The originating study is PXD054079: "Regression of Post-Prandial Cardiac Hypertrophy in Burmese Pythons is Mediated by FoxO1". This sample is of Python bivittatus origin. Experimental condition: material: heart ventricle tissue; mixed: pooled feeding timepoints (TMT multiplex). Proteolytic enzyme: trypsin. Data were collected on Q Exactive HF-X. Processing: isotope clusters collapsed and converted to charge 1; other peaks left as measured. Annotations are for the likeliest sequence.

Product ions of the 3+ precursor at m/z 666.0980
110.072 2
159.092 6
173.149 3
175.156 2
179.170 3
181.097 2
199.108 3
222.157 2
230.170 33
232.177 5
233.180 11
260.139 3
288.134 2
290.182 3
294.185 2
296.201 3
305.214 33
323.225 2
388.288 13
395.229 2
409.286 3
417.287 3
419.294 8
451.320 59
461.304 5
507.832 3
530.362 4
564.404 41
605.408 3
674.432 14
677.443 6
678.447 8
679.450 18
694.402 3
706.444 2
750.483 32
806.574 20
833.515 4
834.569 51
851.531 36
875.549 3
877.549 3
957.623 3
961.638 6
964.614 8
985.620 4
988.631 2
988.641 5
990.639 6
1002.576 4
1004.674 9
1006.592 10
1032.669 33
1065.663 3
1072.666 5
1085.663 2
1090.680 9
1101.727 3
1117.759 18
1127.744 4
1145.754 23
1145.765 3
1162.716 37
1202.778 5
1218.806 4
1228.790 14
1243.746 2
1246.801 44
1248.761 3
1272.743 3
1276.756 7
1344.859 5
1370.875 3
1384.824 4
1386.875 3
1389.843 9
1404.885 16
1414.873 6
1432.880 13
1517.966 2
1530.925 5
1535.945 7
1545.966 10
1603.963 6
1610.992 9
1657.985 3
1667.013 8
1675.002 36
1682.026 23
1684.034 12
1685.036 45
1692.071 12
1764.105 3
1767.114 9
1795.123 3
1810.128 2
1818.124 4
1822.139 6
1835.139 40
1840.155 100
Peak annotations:
451.320 y(1) +K(+304.21)
564.404 y(2) +L
750.483 y(3) +W
851.531 y(4) +T
964.614 y(5) +I
1065.663 y(6) +T
1162.716 y(7) +P
834.569 b(2) +(+304.21)-PK(+304.21)
1032.669 b(4) +PT
1145.754 b(5) +I
1246.801 b(6) +T
1432.880 b(7) +W
1545.966 b(8) +L
833.515 y(4)-H2O
507.832 b(4)-H2O++
1127.744 b(5)-H2O
1228.790 b(6)-H2O
1414.873 b(7)-H2O
806.574 a(2)
1004.674 a(4)
1117.759 a(5)
1218.806 a(6)
1404.885 a(7)
1517.966 a(8)
159.092 Imm-W
305.214 cleaved tag
Top candidate: (+304.21)-PK(+304.21)PTITWLK(+304.21) [99%]
Elemental formula: C77[13C]21H161N15[15N]6O21
Matched intensity: 46%
Cleavages seen: 7 of 8
Protein's organism: Python bivittatus